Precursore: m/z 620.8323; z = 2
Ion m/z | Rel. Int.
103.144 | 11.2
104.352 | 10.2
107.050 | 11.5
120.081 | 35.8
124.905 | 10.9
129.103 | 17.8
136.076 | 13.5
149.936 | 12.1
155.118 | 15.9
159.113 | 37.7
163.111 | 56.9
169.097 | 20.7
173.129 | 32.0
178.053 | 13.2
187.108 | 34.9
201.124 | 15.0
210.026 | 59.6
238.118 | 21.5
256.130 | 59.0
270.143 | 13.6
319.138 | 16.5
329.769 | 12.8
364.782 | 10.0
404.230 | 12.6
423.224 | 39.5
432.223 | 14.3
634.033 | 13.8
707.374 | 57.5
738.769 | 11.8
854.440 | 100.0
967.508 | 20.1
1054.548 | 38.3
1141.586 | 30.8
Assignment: VSSLFGNIFEK (prob. 0.99)
Calculated mass: 1239.6499 Da
Mass error: +0.1 ppm
Neutral mass: 1239.650 Da
Residues whose order the peaks leave open: S3-L4, G6-I8, F9-K11
Annotation:
120.08 → imm. F
129.10 → y1-H2O
159.11 → a2
169.10 → b2-H2O
173.13 → SL-CO internal
187.11 → b2
201.12 → SL internal
256.13 → b3-H2O
319.14 → FGN internal
423.22 → y3
432.22 → LFGN internal
707.37 → y6
854.44 → y7
1054.55 → y9
1141.59 → y10

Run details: Protein digestion was performed with trypsin. The instrument was Q Exactive, and the fragmentation method was HCD.